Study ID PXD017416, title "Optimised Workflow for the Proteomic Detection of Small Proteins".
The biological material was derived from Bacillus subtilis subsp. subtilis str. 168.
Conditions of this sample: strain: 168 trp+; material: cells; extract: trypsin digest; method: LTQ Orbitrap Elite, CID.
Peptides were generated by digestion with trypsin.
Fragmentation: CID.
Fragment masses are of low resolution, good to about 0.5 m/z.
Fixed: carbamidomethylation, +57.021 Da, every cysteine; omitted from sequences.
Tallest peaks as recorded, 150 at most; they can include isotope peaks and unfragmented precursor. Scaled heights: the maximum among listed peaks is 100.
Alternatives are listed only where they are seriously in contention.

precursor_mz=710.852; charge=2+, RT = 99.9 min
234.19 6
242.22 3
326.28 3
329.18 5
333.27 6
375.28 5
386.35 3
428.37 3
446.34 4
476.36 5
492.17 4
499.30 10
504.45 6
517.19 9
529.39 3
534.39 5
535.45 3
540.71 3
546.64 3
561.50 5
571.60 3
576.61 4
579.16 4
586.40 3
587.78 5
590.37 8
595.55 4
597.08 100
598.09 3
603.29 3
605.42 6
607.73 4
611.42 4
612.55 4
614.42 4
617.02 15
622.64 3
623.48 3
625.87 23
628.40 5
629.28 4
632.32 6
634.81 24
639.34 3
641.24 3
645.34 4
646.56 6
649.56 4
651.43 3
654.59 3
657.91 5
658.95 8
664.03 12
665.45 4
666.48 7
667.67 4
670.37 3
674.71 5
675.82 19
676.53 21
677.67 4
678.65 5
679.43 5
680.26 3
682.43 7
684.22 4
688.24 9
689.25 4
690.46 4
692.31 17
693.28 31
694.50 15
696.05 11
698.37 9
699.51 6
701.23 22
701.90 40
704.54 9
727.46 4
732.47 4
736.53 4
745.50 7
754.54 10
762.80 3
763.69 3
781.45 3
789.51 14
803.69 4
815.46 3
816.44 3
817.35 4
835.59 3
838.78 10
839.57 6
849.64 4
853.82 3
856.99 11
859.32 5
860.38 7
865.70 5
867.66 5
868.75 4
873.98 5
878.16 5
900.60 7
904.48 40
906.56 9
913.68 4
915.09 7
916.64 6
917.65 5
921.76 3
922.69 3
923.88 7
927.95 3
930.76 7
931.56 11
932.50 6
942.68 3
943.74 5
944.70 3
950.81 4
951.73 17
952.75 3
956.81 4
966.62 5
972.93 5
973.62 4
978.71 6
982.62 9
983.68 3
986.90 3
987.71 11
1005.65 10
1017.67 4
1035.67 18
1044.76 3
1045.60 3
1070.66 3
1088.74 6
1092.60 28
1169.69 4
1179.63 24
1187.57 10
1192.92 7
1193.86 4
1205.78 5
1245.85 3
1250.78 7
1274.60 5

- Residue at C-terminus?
  Lysine, i.e. K.

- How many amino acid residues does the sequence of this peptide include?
  Number of residues: 14.

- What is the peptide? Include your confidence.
  - GLASGMDIDDIVSK - near certain, 99%

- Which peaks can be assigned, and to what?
  y2	234.19
b3	242.22
b4	329.18
y3	333.27
y4-H2O	428.37
y4	446.34
b6-H2O	499.30
b6	517.19
y11++	590.37
b7-H2O	614.42
y12-H2O++	617.02
y12++	625.87
b7	632.32
y6	676.53
y6 13C	677.67
prec-H2O++	701.90
b8-H2O	727.46
b8	745.50
y7	789.51
b9	860.38
y8	904.48
y9	1035.67
y10	1092.60
b12-H2O	1169.69
y11	1179.63
b12	1187.57
b13	1274.60

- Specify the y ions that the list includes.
  y2, y3, y4, y6, y7, y8, y9, y10, y11 and y12.

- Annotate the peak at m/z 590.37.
  You are looking at y11++ at m/z 590.37, which corresponds to the last 11 residues (SGMDIDDIVSK), charge 2+.

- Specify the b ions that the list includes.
  b3, b4, b6, b7, b8, b9, b12 and b13.

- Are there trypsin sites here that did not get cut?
  No missed sites.